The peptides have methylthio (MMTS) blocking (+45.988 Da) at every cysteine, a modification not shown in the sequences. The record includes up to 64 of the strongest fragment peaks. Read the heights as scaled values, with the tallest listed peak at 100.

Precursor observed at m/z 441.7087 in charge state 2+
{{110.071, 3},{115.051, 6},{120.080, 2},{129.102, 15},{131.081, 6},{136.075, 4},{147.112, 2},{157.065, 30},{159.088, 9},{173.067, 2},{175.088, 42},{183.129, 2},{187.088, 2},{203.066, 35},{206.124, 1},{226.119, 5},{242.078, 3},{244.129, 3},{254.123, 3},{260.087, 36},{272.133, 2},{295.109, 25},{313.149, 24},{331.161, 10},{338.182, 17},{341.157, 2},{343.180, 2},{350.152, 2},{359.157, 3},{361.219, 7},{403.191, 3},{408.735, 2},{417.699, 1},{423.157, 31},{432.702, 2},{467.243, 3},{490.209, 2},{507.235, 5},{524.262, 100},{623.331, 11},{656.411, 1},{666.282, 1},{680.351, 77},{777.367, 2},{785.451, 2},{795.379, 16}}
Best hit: SDGVWYR - 99%
Theoretical neutral mass: 881.4032 Da
Error: -0.4 ppm
Bond coverage: 5 of 6
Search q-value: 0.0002
Taxon: Heligmosomoides polygyrus
Precursor neutral mass: 881.403 Da
Order not fixed by the main ion series: Y6-R7
Identified fragments: imm Y (136.075), b2+ (203.066), b3-H2O+ (242.078), b3+ (260.087), a4+ (331.161), y2+ (338.182), internal-WY (350.152), b4+ (359.157), precursor-H2O++ (432.702), y3-NH3+ (507.235), y3+ (524.262), y4+ (623.331), y5+ (680.351), y6-H2O+ (777.367), y6+ (795.379)

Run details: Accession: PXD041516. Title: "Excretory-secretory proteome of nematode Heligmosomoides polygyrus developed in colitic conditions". Organism(s): Heligmosomoides polygyrus bakeri. Recorded for this sample: material: excretory-secretory products; time: L4 stage (6 days post infection). Digestion of the proteins employed trypsin. The peptides were measured on LTQ Orbitrap Elite.